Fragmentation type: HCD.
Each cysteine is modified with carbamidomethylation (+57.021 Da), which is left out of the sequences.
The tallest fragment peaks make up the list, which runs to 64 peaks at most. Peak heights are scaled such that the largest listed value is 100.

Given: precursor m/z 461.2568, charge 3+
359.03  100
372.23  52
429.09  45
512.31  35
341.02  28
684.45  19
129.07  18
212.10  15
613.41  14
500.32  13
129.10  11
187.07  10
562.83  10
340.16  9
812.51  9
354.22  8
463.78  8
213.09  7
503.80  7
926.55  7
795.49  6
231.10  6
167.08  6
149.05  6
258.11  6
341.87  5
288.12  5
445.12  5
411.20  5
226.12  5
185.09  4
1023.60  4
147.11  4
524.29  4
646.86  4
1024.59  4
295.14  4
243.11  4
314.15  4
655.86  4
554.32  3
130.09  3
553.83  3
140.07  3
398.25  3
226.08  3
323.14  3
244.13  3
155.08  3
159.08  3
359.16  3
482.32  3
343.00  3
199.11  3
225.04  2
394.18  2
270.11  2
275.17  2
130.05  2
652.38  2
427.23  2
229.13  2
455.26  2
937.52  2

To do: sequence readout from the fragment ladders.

Precursor m/z 461.2568, charge 3+, neutral mass 1380.749 Da.

From the C-terminus, the y series, with water plus one proton (19.018) as its origin:
y1 147.11: +128.09 = K
y 275.17: +128.06 = perhaps Q, or A + G (order unknown)
y 372.23: +97.06 = P
y 500.32: +128.09 = K
y 613.41: +113.09 = L/I
y 684.45: +71.04 = A
y 812.51: +128.06 = Q
y 926.55: +114.04 = N
y 1023.60: +97.05 = P
The gap from the last y ion to the whole peptide (MH+) is 358.16, which corresponds to a gap, left open

b ladder, read from the N-terminal end, beginning with a proton (1.007):
b 129.07: +128.06 = perhaps Q, or A + G (order unknown)
b 258.11: +129.04 = E
b 359.16: +101.05 = T

Reading, N- to C-terminus: [128.06 Da]ETPNQALKP[128.06 Da]K (unresolved stretches are given as masses). L = Leu or Ile.

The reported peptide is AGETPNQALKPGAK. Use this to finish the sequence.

- AG: calculated 128.059, observed 128.06
- GA: calculated 128.059, observed 128.06
Calculated mass 1380.736 Da; observed 1380.749 Da.

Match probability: 0.99
Peak assignments: 147.11 y(1); 275.17 y(3); 372.23 y(4); 500.32 y(5); 613.41 y(6); 684.45 y(7); 812.51 y(8); 926.55 y(9); 463.78 y(9)^2; 1023.60 y(10); 512.31 y(10)^2; 562.83 y(11)^2; 655.86 y(13)^2; 129.07 b(2); 258.11 b(3); 359.16 b(4); 129.10 y(1)-H2O; 130.09 y(1)-NH3; 354.22 y(4)-H2O; 398.25 y(8)-NH3^2; 455.26 y(9)-NH3^2; 503.80 y(10)-NH3^2; 553.83 y(11)-H2O^2; 554.32 y(11)-NH3^2; 646.86 y(13)-H2O^2; 155.08 PG internal; 159.08 GE-CO internal; 187.07 GE internal; 199.11 TP internal; 212.10 PN internal; 213.09 ET-H2O internal; 226.12 PGA internal; 231.10 ET internal; 243.11 NQ internal; 270.11 GET-H2O internal; 288.12 GET internal; 314.15 NQA internal; 340.16 PNQ internal; 411.20 PNQA internal; 427.23 NQAL internal; 524.29 PNQAL internal; 652.38 PNQALK internal